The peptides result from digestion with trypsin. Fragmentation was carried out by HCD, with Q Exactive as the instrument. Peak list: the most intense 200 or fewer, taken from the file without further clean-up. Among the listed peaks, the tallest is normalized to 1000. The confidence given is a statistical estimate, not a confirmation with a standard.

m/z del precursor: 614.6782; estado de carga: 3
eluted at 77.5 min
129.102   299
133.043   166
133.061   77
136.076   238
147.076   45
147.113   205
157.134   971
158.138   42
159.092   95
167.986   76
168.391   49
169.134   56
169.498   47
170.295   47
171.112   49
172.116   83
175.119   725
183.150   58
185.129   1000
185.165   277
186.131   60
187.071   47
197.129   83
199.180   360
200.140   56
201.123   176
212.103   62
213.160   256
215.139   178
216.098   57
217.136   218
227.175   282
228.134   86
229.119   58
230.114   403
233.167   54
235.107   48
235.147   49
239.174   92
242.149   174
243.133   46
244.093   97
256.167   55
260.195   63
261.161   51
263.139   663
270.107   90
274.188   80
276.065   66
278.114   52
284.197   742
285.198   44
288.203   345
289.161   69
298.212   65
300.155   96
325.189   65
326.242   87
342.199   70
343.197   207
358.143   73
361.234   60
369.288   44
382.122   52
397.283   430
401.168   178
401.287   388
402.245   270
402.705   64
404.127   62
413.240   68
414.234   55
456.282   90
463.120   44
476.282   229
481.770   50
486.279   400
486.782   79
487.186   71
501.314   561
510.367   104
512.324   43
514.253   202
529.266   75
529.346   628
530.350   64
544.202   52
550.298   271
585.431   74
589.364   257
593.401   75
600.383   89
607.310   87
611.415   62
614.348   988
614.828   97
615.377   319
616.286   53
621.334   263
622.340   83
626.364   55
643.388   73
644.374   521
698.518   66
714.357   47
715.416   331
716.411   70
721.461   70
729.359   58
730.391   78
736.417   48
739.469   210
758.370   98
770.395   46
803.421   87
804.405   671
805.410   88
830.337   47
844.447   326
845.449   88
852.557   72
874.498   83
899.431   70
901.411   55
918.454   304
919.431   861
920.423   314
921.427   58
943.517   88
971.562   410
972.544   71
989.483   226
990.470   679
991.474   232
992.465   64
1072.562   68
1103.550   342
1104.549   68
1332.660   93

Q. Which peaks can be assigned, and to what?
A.
ion	m/z
y(1)	175.119
y(2)	288.203
y(3)	401.287
y(4)	529.346
y(5)	644.374
y(6)	804.405
y(6) 2+	402.705
y(7)	919.431
y(8)	990.470
y(9)	1103.550
y(11)	1332.660
b(2)	185.129
b(3)	284.197
b(4)	397.283
b(5)	510.367
b(6)	611.415
b(7)	739.469
b(8)	852.557
y(4)-NH3	512.324
y(10)-H2O 2+	607.310
b(6)-H2O	593.401
b(7)-H2O	721.461
a(2)	157.134
a(4)	369.288
internal LV-CO	185.165
internal AD	187.071
internal LT-H2O	197.129
internal LL-CO	199.180
internal TQ-H2O	212.103
internal LV	213.160
internal LT	215.139
internal N[Deamidated]Q-CO	216.098
internal LL	227.175
internal TQ	230.114
internal QL	242.149
internal N[Deamidated]Q	244.093
internal DC[Carbamidomethyl]	276.065
internal LAD	300.155
internal LTQ-H2O	325.189
internal LVL	326.242
internal LTQ	343.197
internal C[Carbamidomethyl]N[Deamidated]Q	404.127
internal TQLA	414.234
internal LLTQ	456.282
C(cam) immonium	133.043
a(2) M+1	158.138
b(2) M+1	186.131
b(3) M+1	285.198
y(4) M+1	530.350
y(6) M+1	805.410
y(8) M+1	991.474
y(9) M+1	1104.549

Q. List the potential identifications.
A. ALVLLTQLADC[Carbamidomethyl]N[Deamidated]QLLR
Estimated confidence: 98%

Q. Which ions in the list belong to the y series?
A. y1, y2, y3, y4, y5, y6, y7, y8, y9 and y11.

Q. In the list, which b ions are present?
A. b2, b3, b4, b5, b6, b7 and b8.